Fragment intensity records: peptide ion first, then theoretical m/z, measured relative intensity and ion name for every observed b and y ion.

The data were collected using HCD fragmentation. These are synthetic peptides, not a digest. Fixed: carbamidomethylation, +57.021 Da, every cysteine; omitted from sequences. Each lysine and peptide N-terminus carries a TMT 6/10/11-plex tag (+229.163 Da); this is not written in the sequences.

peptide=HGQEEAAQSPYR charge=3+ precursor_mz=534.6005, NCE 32
175.12 <10> y1
184.12 <3> b1++
212.63 <2> b2++
218.12 <7> y3++
261.64 <4> y4++
276.66 <39> b3++
325.67 <3> y5++
338.18 <3> y2
341.18 <54> b4++
367.23 <17> b1
405.70 <100> b5++
424.25 <12> b2
435.24 <30> y3
441.22 <75> b6++
476.74 <12> b7++
522.27 <56> y4
540.77 <3> b8++
552.31 <25> b3
584.28 <2> b9++
650.33 <52> y5
681.35 <17> b4
721.36 <57> y6
792.40 <49> y7
810.39 <16> b5
881.43 <13> b6
921.44 <18> y8
952.47 <13> b7
1050.49 <10> y9
1080.53 <1> b8

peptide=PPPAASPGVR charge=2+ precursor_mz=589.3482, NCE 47
175.12 <100> y1
327.22 <14> b1
377.71 <5> y8++
426.24 <5> y9++
428.26 <46> y4
515.29 <11> y5
586.33 <14> y6
592.37 <31> b4
657.37 <5> y7
663.40 <29> b5
750.43 <17> b6
754.42 <28> y8
851.47 <65> y9
904.51 <6> b8

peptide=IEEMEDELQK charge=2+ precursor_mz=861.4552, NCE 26
343.25 <59> b1
376.28 <100> y1
472.30 <43> b2
504.33 <32> y2
601.34 <40> b3
617.42 <29> y3
732.38 <12> b4
746.46 <54> y4
976.45 <43> b6
990.53 <13> y6
1105.49 <24> b7
1121.57 <10> y7
1218.58 <9> b8
1250.61 <13> y8
1346.63 <15> b9
1379.66 <15> y9

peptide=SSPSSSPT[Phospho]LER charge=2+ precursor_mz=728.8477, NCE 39
175.12 <100> y1
304.16 <14> y2
317.20 <49> b1
404.23 <52> b2
417.25 <22> y3
588.32 <21> b4
675.35 <32> b5
762.38 <58> b6